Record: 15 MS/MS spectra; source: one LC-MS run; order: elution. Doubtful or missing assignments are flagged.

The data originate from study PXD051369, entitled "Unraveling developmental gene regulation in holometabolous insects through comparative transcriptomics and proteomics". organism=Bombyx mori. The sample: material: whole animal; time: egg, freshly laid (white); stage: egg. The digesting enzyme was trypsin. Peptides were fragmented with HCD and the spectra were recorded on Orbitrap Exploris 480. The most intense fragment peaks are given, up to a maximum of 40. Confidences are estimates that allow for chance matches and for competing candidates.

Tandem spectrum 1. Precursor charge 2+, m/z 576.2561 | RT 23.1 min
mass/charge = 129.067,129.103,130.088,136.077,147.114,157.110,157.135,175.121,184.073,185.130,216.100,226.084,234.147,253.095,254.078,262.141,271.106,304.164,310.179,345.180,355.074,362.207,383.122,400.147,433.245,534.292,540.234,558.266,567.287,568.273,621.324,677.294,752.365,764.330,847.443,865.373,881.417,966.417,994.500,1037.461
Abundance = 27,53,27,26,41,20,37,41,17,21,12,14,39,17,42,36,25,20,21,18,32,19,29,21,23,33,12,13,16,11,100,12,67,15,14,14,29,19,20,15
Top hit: (ac)-NNEMSTAQSK (70%) or anything else (30%)
Assignments: 129.067 -> a(1)+ | 129.103 -> y(1)-H2O+ | 130.088 -> y(1)-NH3+ | 147.114 -> y(1)+ | 216.100 -> internal QS | 234.147 -> y(2)+ | 253.095 -> b(2)-H2O+ | 254.078 -> b(2)-NH3+ | 271.106 -> b(2)+ | 345.180 -> y(3)-NH3+ | 362.207 -> y(3)+ | 383.122 -> b(3)-NH3+ | 400.147 -> b(3)+ | 433.245 -> y(4)+ | 534.292 -> y(5)+ | 621.324 -> y(6)+ | 752.365 -> y(7)+ | 881.417 -> y(8)+

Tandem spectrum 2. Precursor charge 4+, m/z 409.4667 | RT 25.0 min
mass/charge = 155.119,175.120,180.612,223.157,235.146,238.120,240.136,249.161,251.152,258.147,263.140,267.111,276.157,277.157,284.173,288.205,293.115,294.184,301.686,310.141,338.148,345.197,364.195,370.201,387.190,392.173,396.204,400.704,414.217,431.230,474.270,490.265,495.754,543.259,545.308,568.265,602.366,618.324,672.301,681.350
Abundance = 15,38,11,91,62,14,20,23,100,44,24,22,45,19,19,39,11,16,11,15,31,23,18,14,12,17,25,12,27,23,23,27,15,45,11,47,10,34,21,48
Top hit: no peptide assigned

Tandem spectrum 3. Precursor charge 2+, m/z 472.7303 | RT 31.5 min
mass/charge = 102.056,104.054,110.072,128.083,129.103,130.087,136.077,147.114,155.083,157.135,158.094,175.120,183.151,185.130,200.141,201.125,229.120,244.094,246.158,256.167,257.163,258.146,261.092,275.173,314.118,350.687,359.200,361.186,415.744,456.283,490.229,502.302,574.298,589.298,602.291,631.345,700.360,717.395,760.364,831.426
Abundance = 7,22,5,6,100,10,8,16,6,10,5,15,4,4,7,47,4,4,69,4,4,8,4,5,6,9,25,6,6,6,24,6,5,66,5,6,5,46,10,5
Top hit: (pyro)-EAMENIQK (40%) or anything else (60%)
Assignments: 102.056 -> imm. E | 104.054 -> imm. M | 129.103 -> y(1)-H2O+ | 130.087 -> y(1)-NH3+ | 147.114 -> y(1)+ | 155.083 -> a(2)+ | 257.163 -> y(2)-H2O+ | 258.146 -> y(2)-NH3+ | 275.173 -> y(2)+ | 314.118 -> b(3)+ | 502.302 -> y(4)+ | 631.345 -> y(5)+

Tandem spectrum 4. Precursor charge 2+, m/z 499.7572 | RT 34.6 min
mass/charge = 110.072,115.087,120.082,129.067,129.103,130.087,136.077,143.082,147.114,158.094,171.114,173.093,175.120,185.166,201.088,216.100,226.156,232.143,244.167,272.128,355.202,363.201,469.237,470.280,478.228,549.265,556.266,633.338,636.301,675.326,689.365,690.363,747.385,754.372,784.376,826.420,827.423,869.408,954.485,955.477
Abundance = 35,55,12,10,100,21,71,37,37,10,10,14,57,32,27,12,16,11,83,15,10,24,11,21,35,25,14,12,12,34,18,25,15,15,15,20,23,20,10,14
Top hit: KDFYAEPK as its M+1 isotope (98%)
Mods: none
Cleavages seen: 4 of 7
Residues whose order the peaks leave open: F3-E6
Assignments: 120.082 -> imm. F | 129.103 -> y(1)-H2O+ | 130.087 -> y(1)-NH3+ | 136.077 -> imm. Y | 147.114 -> y(1)+ | 226.156 -> y(2)-H2O+ | 244.167 -> y(2)+ | 355.202 -> y(3)-H2O+ | 363.201 -> a(3)+ | 754.372 -> y(6)+ | 869.408 -> y(7)+

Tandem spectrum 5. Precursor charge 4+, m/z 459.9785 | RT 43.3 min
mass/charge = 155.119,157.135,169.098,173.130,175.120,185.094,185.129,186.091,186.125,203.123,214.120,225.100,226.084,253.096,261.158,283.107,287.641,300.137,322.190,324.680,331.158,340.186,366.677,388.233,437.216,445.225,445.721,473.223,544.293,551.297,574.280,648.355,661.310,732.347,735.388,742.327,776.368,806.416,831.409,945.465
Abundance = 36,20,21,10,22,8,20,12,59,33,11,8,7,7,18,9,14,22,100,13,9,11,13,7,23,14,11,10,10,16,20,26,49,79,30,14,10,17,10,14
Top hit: VMK(cam)QYGQNVASHDFR (35%) or (cam)-VMKQYGQNVASHDFR (35%) or anything else (30%)
Assignments under the best match: 175.120 -> y(1)+ | 186.125 -> internal NV-CO | 203.123 -> a(2)+ | 214.120 -> internal NV | 225.100 -> internal SH | 253.096 -> internal HD | 287.641 -> y(4)++ | 322.190 -> y(2)+ | 331.158 -> y(5)++ | 366.677 -> y(6)++ | 437.216 -> y(3)+ | 445.225 -> internal MK(cam)Q | 544.293 -> b(4)+ | 574.280 -> y(4)+ | 661.310 -> y(5)+ | 732.347 -> y(6)+ | 831.409 -> y(7)+ | 945.465 -> y(8)+

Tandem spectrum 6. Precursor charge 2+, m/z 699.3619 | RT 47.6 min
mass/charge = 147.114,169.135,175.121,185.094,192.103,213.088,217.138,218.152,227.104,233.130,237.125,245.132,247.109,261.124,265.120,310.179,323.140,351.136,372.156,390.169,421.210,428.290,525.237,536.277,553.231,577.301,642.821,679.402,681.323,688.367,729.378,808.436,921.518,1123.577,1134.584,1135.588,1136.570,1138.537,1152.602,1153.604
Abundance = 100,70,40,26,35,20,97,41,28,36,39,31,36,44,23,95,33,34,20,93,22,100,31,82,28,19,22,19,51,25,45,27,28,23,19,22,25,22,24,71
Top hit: YTT(-h2o)ELENHPLAK (50%) or YTTE(-h2o)LENHPLAK (30%) or YT(-h2o)TELENHPLAK (15%)
Assignments under the best match: 147.114 -> y(1)+ | 218.152 -> y(2)+ | 237.125 -> a(2)+ | 247.109 -> b(2)-H2O+ | 265.120 -> b(2)+ | 428.290 -> y(4)+ | 525.237 -> b(9)-H2O++ | 808.436 -> y(7)+ | 921.518 -> y(8)+

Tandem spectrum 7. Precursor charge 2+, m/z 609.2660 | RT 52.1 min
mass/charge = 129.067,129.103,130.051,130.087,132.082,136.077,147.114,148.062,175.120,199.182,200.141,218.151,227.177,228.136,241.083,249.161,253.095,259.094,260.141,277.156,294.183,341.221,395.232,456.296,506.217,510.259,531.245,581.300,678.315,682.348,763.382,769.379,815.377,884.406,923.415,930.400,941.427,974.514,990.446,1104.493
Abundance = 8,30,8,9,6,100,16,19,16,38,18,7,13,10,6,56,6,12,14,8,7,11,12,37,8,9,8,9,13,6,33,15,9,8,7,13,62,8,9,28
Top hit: TWDHFTD(-h2o)DAK (15%) or TWDHFT(-h2o)DDAK (10%) or TWDHFTDD(-h2o)AK (10%) or anything else (65%)
Assignments under the best match: 129.103 -> y(1)-H2O+ | 130.087 -> y(1)-NH3+ | 147.114 -> y(1)+ | 200.141 -> y(2)-H2O+ | 218.151 -> y(2)+ | 260.141 -> a(2)+ | 531.245 -> y(5)+ | 678.315 -> y(6)+ | 815.377 -> y(7)+ | 930.400 -> y(8)+

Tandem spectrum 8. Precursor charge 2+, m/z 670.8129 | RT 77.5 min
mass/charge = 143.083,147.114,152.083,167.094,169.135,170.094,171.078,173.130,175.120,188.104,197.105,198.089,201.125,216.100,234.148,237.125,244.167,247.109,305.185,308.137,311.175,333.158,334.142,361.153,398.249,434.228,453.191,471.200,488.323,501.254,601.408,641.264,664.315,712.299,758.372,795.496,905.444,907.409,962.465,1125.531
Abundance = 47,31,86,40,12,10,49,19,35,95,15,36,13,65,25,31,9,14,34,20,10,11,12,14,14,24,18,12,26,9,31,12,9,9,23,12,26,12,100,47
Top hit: NTYGFNN(-nh3)IEASK (35%) or NTYGFN(-nh3)NIEASK (35%) or anything else (30%)
Assignments under the best match: 147.114 -> y(1)+ | 188.104 -> a(2)+ | 198.089 -> b(2)-H2O+ | 216.100 -> b(2)+ | 234.148 -> y(2)+ | 305.185 -> y(3)+ | 361.153 -> b(3)-H2O+ | 434.228 -> y(4)+ | 758.372 -> y(7)+ | 905.444 -> y(8)+ | 907.409 -> b(8)+ | 962.465 -> y(9)+ | 1125.531 -> y(10)+

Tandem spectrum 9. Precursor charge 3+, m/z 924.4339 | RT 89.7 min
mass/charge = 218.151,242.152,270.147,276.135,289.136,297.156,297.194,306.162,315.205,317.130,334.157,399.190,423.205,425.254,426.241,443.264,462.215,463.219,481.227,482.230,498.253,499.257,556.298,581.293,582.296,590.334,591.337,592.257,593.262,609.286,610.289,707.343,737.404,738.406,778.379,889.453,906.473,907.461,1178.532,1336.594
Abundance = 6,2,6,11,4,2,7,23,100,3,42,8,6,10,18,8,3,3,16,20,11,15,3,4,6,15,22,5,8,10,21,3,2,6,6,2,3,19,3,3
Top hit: no reliable match

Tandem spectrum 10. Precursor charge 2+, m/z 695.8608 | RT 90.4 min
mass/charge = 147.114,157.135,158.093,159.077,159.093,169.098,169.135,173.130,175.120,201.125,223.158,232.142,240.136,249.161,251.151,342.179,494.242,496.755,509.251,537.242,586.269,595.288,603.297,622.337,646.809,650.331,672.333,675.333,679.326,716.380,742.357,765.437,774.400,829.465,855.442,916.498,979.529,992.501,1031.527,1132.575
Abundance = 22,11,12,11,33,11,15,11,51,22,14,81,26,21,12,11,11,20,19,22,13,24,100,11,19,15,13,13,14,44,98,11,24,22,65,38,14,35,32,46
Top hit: ASVTDSLLPAMER as its M+1 isotope (99%)
Mods: none
Cleavages seen: 8 of 12
Residues whose order the peaks leave open: A1-S2, P9-E12
Assignments: 158.093 -> y(1)-NH3+ | 159.077 -> b(2)+ | 175.120 -> y(1)+ | 240.136 -> b(3)-H2O+ | 586.269 -> y(5)-NH3+ | 603.297 -> y(5)+ | 716.380 -> y(6)+ | 829.465 -> y(7)+ | 916.498 -> y(8)+ | 1031.527 -> y(9)+ | 1132.575 -> y(10)+

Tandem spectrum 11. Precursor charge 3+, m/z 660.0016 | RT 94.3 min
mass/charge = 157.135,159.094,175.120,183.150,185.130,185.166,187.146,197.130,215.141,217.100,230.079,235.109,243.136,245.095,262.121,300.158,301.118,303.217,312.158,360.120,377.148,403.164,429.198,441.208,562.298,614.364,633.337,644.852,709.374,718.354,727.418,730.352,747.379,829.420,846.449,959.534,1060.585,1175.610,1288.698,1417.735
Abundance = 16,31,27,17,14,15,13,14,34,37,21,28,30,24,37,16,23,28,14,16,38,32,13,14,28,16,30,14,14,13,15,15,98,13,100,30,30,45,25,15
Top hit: FNDALELDTIVNASGDRK (99%)
Mods: none
Cleavages seen: 12 of 17
Source protein: 30K protein 7 (693043, H9B440)
Position in protein: 225-242
Residues whose order the peaks leave open: F1-N2, A4-L5, S14-D16, R17-K18
Assignments: 157.135 -> internal AL-CO | 185.130 -> internal AL | 187.146 -> internal TI-CO | 197.130 -> internal TI-H2O | 215.141 -> internal TI | 230.079 -> internal ND | 243.136 -> internal LE | 245.095 -> b(2)-NH3+ | 262.121 -> b(2)+ | 300.158 -> internal DAL | 301.118 -> internal NDA | 303.217 -> y(2)+ | 360.120 -> b(3)-NH3+ | 377.148 -> b(3)+ | 562.298 -> y(5)+ | 633.337 -> y(6)+ | 644.852 -> y(12)++ | 709.374 -> y(13)++ | 730.352 -> y(7)-NH3+ | 747.379 -> y(7)+ | 829.420 -> y(8)-NH3+ | 846.449 -> y(8)+ | 959.534 -> y(9)+ | 1060.585 -> y(10)+ | 1175.610 -> y(11)+ | 1288.698 -> y(12)+ | 1417.735 -> y(13)+

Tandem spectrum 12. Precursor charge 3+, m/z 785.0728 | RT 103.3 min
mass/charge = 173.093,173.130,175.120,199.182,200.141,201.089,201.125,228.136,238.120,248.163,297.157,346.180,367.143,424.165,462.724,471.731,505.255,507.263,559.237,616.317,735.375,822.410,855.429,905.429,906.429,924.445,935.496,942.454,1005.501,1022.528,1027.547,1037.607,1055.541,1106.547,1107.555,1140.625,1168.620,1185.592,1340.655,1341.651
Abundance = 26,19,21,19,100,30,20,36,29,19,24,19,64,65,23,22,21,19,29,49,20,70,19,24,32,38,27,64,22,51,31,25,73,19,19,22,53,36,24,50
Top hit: AEAMRPAQSILYSLSTKQ(-nh3)M(ox)TK (65%) or anything else (35%)
Assignments: 173.093 -> a(2)+ | 173.130 -> internal SI-CO | 201.089 -> b(2)+ | 201.125 -> internal SI | 248.163 -> y(2)+ | 297.157 -> internal PAQ | 462.724 -> b(9)-H2O++ | 471.731 -> b(9)++ | 616.317 -> y(5)-H2O+ | 735.375 -> y(6)+ | 822.410 -> y(7)+ | 855.429 -> b(8)+ | 924.445 -> b(9)-H2O+ | 935.496 -> y(8)+ | 942.454 -> b(9)+ | 1005.501 -> y(9)-NH3+ | 1022.528 -> y(9)+ | 1027.547 -> a(10)+ | 1055.541 -> b(10)+ | 1140.625 -> a(11)+ | 1168.620 -> b(11)+ | 1185.592 -> y(10)+

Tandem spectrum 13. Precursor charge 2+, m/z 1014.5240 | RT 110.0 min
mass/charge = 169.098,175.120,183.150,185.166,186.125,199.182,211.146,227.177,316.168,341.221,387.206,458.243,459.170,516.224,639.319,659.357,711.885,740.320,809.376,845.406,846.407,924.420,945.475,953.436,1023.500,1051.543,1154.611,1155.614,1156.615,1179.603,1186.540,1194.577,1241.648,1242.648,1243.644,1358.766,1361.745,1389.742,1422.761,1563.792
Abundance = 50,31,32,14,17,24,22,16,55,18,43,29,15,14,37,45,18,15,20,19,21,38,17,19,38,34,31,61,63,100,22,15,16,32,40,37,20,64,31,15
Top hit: IINVGSHC(cam)GLQPLPAFAAY (80%) or anything else (20%)
Assignments: 199.182 -> a(2)+ | 227.177 -> b(2)+ | 316.168 -> internal PAF | 341.221 -> b(3)+ | 387.206 -> internal PAFA | 458.243 -> internal PAFAA | 639.319 -> y(6)+ | 1051.543 -> b(10)+ | 1179.603 -> b(11)+ | 1361.745 -> a(13)+ | 1389.742 -> b(13)+

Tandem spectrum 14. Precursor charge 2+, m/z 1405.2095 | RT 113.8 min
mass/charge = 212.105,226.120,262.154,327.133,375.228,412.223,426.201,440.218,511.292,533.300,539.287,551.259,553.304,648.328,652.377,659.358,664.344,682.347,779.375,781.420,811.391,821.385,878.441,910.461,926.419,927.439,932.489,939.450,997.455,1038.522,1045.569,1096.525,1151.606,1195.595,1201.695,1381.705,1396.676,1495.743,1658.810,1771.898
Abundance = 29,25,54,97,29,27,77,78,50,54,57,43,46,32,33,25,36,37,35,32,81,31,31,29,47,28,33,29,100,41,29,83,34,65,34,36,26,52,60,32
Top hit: VPNDILEEQLYNSVVVADYDSAVEK (90%)
Mods: none
Cleavages seen: 17 of 24
Residues whose order the peaks leave open: V1-D4, S13-V14, S21-A22, V23-K25
Assignments: 212.105 -> internal PN | 327.133 -> internal PND | 375.228 -> y(3)+ | 426.201 -> b(4)+ | 440.218 -> internal PNDI | 511.292 -> a(5)+ | 533.300 -> y(5)+ | 539.287 -> b(5)+ | 553.304 -> internal PNDIL | 648.328 -> y(6)+ | 652.377 -> b(6)+ | 682.347 -> y(13)-H2O++ | 781.420 -> b(7)+ | 811.391 -> y(7)+ | 821.385 -> y(15)-NH3++ | 910.461 -> b(8)+ | 926.419 -> y(8)+ | 997.455 -> y(9)+ | 1038.522 -> b(9)+ | 1096.525 -> y(10)+ | 1151.606 -> b(10)+ | 1195.595 -> y(11)+ | 1381.705 -> y(13)+ | 1495.743 -> y(14)+ | 1658.810 -> y(15)+ | 1771.898 -> y(16)+

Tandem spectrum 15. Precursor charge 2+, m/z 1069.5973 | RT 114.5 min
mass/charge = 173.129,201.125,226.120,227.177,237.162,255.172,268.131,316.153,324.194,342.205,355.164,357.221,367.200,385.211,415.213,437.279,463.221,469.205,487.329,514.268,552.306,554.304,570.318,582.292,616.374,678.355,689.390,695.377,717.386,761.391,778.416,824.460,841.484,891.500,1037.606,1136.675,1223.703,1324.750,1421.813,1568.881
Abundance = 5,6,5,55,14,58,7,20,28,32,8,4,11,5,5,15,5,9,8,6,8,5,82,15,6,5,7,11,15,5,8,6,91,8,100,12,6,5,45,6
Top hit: (ac)-IVSLDFPTSVPVPQENLIK (85%) or anything else (15%)
Mods: acetylation on the N-terminus
Cleavages seen: 11 of 18
Residues whose order the peaks leave open: I1-V2, L4-D5, P11-V12, P13-Q14, N16-K19
Assignments: 173.129 -> internal SL-CO | 201.125 -> internal SL | 226.120 -> internal PQ | 227.177 -> a(2)+ | 237.162 -> b(2)-H2O+ | 255.172 -> b(2)+ | 316.153 -> internal SLD | 324.194 -> b(3)-H2O+ | 342.205 -> b(3)+ | 355.164 -> internal PQE | 385.211 -> internal PTSV | 437.279 -> b(4)-H2O+ | 463.221 -> internal SLDF | 469.205 -> internal PQEN | 487.329 -> y(4)+ | 552.306 -> b(5)-H2O+ | 570.318 -> b(5)+ | 582.292 -> internal PQENL | 616.374 -> y(5)+ | 689.390 -> a(6)+ | 695.377 -> internal PQENLI | 717.386 -> b(6)+ | 824.460 -> y(7)-NH3+ | 841.484 -> y(7)+ | 1037.606 -> y(9)+ | 1136.675 -> y(10)+ | 1223.703 -> y(11)+ | 1324.750 -> y(12)+ | 1421.813 -> y(13)+ | 1568.881 -> y(14)+